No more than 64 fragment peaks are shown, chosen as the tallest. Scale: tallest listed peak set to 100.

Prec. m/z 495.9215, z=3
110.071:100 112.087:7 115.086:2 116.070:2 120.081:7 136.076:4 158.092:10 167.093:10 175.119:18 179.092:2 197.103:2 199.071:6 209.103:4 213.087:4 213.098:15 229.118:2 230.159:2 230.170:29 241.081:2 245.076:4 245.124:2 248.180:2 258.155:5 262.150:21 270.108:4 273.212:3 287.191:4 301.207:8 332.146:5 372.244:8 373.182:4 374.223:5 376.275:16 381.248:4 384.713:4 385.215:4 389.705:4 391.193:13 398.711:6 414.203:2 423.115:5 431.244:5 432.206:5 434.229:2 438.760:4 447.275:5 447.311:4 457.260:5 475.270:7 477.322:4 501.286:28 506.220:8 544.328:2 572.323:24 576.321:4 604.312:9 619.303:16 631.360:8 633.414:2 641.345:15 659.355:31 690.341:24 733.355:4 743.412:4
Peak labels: 175.119: y1, 262.150: y2, 391.193: y3, 506.220: y4, 619.303: y5, 690.341: y6, 414.203: y7 2+, 301.207: b1, 372.244: b2, 501.286: b3, 572.323: b4, 659.355: b5, 398.711: b6 2+, 434.229: b7 2+, 158.092: y1-NH3, 245.124: y2-NH3, 373.182: y3-H2O, 641.345: b5-H2O, 389.705: b6-H2O 2+, 273.212: a1, 544.328: a4, 631.360: a5, 209.103: internal HA, 229.118: internal LD, 245.076: internal DE, 110.071: immonium H, 112.087: immonium R-NH3, 230.170: intact tag
Sequence: [+229.1629]-AAEASHALDESR
Est. probability: 99%
Modified residues: a TMT 6/10/11-plex tag on the N-terminus
Elemental formula: C58[13C]4H101N18[15N]O23
Precursor mass error: +0.3 ppm
Matched intensity: 69%
Cleavages seen: 11 of 11
Neutral mass: 1484.743 Da

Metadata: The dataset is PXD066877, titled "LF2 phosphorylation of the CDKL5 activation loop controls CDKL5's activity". Source organism: Chlamydomonas reinhardtii. Recorded for this sample: method: TMT 6-plex, Q Exactive Plus. Digest: trypsin. Fragmentation mode: HCD.